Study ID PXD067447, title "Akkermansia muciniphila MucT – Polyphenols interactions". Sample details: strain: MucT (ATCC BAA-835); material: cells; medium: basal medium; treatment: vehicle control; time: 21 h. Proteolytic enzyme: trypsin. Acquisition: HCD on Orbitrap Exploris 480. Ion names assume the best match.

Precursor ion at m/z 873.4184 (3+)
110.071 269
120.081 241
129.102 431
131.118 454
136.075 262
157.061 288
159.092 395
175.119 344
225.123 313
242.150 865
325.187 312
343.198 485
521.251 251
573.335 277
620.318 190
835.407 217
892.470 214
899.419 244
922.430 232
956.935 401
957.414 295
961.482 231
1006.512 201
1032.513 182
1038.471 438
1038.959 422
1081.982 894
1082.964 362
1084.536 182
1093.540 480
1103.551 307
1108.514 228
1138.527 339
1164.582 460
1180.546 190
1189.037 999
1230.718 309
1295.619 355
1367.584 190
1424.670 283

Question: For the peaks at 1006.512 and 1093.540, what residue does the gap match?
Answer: The spacing comes out at 87.028. That corresponds to serine (S), residue mass 87.032.

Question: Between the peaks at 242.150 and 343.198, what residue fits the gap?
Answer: The interval measures 101.048 and matches threonine (T), residue mass 101.048.

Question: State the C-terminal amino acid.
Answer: Arginine (R)

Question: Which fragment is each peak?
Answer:
175.119,y1
521.251,y4
620.318,y5
892.470,y8
1006.512,y9
1093.540,y10
1164.582,y11
1295.619,y12
1424.670,y13
899.419,y16(2+)
956.935,y17(2+)
1038.471,y18(2+)
1081.982,y19(2+)
1138.527,y20(2+)
1189.037,y21(2+)
242.150,b2
343.198,b3
1180.546,y21-17(2+)
225.123,b2-17
325.187,b3-18
136.075,immonium Y

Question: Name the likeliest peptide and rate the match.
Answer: IQTLSYDEMLEMASNGSKVMQSR
Conf.: 99%
Lower-ranked matches: none

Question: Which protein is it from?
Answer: Aspartokinase (Amuc_1965, B2UNR2), residues 192 to 214.

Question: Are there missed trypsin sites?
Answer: The missed-cleavage count is 1, with no cut after K18.